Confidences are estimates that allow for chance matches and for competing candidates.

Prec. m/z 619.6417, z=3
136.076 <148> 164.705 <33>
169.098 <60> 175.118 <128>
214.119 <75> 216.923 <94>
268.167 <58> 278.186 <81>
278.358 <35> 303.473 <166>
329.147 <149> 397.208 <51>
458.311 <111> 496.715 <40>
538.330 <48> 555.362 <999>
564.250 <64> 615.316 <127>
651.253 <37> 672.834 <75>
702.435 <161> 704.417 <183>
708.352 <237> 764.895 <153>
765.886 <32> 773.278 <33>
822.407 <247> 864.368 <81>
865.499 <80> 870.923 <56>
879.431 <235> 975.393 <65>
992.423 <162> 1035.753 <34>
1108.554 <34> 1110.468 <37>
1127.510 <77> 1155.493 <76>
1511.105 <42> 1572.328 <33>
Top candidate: VNDIADVDQYFPGLLR with a sodium ion in place of a proton (+21.982 Da); the site is not settled [90%]
Measured neutral mass: 1855.903 Da
Ions assigned: 175.118: y1; 458.311: y4; 555.362: y5; 278.186: y5^2+; 702.435: y6; 865.499: y7; 615.316: y10^2+; 672.834: y11^2+; 708.352: y12^2+; 764.895: y13^2+; 822.407: y14^2+; 879.431: y15^2+; 214.119: b2; 329.147: b3; 864.368: b8; 992.423: b9; 1155.493: b10; 538.330: y5-NH3; 870.923: y15-NH3^2+; 975.393: b9-NH3; 268.167: PGL internal; 136.076: imm Y

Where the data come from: Biological source: Drosophila melanogaster. Sample details: material: cultured cells; medium: Schneider's Drosophila medium; time: 48 h. Proteins were proteolysed with trypsin. The peptide ions were fragmented by HCD; the mass spectrometer was Q Exactive HF.